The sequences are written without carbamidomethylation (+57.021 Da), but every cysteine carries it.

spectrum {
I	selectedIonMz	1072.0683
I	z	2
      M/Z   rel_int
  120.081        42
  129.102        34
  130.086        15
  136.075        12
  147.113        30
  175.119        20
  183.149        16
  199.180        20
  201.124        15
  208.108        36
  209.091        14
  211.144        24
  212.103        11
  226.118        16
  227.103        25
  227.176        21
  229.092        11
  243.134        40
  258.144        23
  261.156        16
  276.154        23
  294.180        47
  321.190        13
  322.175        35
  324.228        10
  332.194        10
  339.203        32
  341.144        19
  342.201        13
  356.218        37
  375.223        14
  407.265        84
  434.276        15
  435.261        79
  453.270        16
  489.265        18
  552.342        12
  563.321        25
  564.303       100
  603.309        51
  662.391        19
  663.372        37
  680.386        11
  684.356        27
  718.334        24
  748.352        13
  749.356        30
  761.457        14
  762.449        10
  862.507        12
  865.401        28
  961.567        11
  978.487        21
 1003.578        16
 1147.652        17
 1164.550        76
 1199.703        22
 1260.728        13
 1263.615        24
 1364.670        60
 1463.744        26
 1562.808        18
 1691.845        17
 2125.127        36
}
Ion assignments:
- 147.113: y1
- 276.154: y2
- 375.223: y3
- 489.265: y4
- 603.309: y5
- 718.334: y6
- 865.401: y7
- 978.487: y8
- 1164.550: y10
- 1263.615: y11
- 1364.670: y12
- 1463.744: y13
- 1562.808: y14
- 1691.845: y15
- 226.118: b2
- 339.203: b3
- 129.102: y1-H2O
- 130.086: y1-NH3
- 258.144: y2-H2O
- 208.108: b2-H2O
- 209.091: b2-NH3
- 321.190: b3-H2O
- 322.175: b3-NH3
- 434.276: b4-H2O
- 435.261: b4-NH3
- 563.321: b5-H2O
- 564.303: b5-NH3
- 662.391: b6-H2O
- 663.372: b6-NH3
- 761.457: b7-H2O
- 862.507: b8-H2O
- 961.567: b9-H2O
- 1260.728: b12-H2O
- 183.149: internal PL-CO
- 199.180: internal LL-CO
- 201.124: internal VT
- 211.144: internal PL
- 227.176: internal LL
- 229.092: internal NN
- 243.134: internal LE
- 261.156: internal LF
- 324.228: internal PLL
- 342.201: internal LEV
- 356.218: internal LLE
- 453.270: internal PLLE
- 552.342: internal PLLEV
- 120.081: imm F
- 762.449: b7-H2O iso1
Putative peptide: QPLLEVVTVGELFDNNVEK (prob. 99%)
Mods: none | Mass error: +0.6 ppm | Intensity explained: 76% | Bonds covered: 16 of 18 | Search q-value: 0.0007

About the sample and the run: The study's record names Spodoptera frugiperda and Trichoplusia ni. Conditions of this sample: strain: Sf21; material: cells; extract: tryptic peptides, high pH reversed-phase prefractionated; method: MaxQuant Andromeda peak list, HCD FTMS. Cleaved with trypsin. These are deconvoluted peaks, so an ion of higher charge, the precursor included, can appear at its 1+ m/z.